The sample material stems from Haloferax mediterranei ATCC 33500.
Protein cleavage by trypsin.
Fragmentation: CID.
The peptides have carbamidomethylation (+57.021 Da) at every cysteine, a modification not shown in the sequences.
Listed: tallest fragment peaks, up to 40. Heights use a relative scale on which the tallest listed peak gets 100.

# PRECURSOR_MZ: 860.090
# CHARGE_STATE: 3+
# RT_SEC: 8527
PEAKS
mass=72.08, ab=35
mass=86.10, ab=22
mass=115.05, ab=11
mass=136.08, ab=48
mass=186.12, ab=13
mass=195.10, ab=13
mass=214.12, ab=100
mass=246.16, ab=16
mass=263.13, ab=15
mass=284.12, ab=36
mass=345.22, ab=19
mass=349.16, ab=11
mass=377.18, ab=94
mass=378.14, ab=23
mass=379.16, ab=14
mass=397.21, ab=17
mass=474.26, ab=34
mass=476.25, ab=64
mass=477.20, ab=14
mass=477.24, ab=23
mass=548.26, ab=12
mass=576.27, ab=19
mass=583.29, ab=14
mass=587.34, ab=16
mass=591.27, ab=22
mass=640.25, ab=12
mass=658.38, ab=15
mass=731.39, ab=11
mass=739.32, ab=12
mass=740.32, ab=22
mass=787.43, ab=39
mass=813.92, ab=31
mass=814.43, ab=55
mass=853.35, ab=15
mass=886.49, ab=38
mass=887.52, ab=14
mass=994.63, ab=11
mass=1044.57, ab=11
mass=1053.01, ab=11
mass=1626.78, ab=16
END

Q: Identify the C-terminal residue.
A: That is arginine (R).

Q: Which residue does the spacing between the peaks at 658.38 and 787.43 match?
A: The gap is 129.05, which matches glutamate (E), residue mass 129.04.

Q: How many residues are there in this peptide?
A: Its length is 24 residues.

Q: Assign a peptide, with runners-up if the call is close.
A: {"[Carbamyl]-AVYVDFDVPADLADSAVEALEVAR": "90%"}

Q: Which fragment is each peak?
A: b2 = 214.12, b3 = 377.18, b4 = 476.25, y16^2 13C = 814.43, imm Y = 136.08, y7 = 787.43, y8 = 886.49, internal PAD = 284.12, imm V = 72.08, y4 = 474.26, y16^2 = 813.92, b5 = 591.27, imm L/I = 86.10, y3 = 345.22, internal PADL = 397.21, y2 = 246.16, y5 = 587.34, y6 = 658.38, internal VDFD = 477.20, a2 = 186.12, y10 = 1044.57, b1 = 115.05

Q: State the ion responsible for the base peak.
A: The peak at m/z 214.12 is assigned to b2, which represents the first 2 residues (AV), charge 1+.

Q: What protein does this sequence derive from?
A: Large ribosomal subunit protein eL8 (rpl7AE, I3R865), residues 2 to 25.